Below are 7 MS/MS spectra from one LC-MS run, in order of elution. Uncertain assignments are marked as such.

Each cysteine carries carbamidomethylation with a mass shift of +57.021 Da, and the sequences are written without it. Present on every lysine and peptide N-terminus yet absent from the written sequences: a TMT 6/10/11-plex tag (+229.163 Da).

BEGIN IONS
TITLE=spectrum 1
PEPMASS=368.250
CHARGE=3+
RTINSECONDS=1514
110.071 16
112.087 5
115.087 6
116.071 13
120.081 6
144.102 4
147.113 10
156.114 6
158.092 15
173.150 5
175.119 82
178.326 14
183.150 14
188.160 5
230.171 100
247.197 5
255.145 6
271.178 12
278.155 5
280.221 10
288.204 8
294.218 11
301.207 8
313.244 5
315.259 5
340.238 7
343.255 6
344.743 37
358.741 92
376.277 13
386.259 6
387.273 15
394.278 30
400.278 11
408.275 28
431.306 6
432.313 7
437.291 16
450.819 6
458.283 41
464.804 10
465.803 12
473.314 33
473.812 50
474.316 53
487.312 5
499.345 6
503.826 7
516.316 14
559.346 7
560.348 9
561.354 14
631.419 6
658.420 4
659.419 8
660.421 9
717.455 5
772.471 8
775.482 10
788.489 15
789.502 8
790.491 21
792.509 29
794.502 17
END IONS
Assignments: none
First choice: not identified

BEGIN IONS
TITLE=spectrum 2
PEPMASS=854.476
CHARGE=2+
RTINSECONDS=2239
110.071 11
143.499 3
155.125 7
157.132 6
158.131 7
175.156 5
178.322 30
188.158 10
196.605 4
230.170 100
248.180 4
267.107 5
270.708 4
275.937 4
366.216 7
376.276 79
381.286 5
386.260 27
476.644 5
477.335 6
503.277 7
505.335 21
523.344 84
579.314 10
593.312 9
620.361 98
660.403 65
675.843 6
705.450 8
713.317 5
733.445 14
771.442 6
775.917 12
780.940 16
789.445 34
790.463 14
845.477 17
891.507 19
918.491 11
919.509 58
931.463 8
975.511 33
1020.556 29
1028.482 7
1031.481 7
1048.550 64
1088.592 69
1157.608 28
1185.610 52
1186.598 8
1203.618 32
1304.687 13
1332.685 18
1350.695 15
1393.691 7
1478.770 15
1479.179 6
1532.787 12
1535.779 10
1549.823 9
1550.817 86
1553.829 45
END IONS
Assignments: none
First choice: no peptide assigned

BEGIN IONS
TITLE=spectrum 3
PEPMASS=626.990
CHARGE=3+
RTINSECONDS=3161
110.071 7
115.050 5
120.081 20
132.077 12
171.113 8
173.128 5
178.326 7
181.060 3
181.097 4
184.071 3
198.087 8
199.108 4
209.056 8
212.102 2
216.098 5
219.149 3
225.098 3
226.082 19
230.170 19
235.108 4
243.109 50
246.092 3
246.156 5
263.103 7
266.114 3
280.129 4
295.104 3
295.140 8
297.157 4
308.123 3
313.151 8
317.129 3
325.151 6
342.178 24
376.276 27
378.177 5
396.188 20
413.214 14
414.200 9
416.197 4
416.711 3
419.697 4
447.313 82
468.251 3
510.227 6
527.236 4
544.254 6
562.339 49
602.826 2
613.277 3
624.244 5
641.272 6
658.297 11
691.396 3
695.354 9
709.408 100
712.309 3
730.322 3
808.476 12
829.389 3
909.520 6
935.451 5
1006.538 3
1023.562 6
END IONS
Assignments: none
First choice: no peptide assigned

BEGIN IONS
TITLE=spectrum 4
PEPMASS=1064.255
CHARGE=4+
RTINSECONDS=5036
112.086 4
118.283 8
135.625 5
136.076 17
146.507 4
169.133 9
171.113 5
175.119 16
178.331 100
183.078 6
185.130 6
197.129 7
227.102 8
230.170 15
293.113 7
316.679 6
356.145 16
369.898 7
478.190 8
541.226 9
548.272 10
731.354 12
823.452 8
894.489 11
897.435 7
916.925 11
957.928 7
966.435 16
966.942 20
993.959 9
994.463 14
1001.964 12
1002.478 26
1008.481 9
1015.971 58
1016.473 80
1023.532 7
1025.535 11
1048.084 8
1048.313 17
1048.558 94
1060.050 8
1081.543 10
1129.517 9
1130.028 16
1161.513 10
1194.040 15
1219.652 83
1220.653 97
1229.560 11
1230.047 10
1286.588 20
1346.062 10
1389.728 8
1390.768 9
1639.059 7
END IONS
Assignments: none
First choice: unknown

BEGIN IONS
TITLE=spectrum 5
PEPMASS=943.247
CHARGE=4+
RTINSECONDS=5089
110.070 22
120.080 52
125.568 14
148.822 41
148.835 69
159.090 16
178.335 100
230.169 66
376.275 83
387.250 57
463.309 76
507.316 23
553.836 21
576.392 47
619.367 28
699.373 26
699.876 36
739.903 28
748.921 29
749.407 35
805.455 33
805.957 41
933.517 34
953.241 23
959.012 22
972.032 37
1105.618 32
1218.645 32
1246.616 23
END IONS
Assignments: none
First choice: none found

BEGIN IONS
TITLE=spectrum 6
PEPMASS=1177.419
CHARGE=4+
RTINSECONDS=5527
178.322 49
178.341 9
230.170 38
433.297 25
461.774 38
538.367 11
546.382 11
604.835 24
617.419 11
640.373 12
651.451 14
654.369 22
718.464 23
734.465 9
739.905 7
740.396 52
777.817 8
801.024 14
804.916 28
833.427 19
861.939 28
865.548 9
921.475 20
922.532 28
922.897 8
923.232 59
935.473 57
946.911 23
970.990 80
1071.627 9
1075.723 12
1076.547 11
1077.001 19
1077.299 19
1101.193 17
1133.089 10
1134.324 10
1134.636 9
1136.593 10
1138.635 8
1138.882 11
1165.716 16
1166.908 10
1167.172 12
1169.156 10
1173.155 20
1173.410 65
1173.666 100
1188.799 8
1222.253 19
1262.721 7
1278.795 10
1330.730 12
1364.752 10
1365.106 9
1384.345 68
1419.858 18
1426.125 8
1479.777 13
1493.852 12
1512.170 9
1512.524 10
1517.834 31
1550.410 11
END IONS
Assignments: none
First choice: no reliable match

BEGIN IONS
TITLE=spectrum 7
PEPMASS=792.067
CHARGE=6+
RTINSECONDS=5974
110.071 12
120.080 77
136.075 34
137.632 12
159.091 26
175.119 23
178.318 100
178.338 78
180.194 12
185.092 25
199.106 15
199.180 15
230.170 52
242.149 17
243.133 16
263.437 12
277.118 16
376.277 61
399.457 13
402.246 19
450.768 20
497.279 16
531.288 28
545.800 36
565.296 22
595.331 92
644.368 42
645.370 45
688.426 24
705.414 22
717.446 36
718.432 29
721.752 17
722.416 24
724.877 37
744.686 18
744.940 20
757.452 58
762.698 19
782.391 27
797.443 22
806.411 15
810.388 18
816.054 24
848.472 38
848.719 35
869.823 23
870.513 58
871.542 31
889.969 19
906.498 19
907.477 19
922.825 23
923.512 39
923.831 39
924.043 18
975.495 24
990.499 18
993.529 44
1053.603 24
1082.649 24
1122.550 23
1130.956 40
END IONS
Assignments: none
First choice: no confident match

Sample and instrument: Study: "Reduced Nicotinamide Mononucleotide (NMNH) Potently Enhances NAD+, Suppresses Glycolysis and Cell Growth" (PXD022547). The sample material stems from Homo sapiens. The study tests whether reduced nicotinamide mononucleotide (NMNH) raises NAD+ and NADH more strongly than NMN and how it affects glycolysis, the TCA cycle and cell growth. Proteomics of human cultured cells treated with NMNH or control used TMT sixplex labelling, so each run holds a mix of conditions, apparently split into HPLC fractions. Proteins extracted in 8 M urea, reduced, alkylated, trypsin digested 14 h, TMT sixplex labelled, pooled, desalted, HPLC fractionated; nano-LC-MS/MS on Orbitrap Fusion Lumos in data-dependent acquisition. Sample details: material: cultured cells. Digestion was done with trypsin. Peptides were fragmented with HCD and the spectra were recorded on Orbitrap Fusion Lumos.